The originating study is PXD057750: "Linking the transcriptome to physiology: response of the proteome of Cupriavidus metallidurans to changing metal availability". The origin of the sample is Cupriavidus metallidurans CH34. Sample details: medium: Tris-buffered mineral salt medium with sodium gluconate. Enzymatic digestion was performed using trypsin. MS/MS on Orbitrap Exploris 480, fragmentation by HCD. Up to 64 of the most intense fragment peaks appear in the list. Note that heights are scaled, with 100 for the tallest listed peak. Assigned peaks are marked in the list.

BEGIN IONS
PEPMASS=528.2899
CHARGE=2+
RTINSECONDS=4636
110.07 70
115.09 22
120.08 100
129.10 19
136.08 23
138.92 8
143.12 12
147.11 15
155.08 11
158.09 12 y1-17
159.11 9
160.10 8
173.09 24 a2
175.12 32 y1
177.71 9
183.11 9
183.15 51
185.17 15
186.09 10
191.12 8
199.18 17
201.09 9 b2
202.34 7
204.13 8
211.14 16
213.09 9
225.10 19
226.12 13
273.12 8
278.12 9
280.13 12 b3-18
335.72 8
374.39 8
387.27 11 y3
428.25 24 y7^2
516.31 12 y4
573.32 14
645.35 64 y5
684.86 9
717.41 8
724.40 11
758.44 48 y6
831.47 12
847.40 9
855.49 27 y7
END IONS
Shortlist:
* EAPLEEVLR, 99%
Modified residues: none
Elemental formula: C46H78N12O16
Theoretical neutral mass: 1054.5659 Da
Error: -0.6 ppm
Bond coverage: 6 of 8
Taxon: Cupriavidus metallidurans
Residues the ladder does not order: E1-A2, V7-L8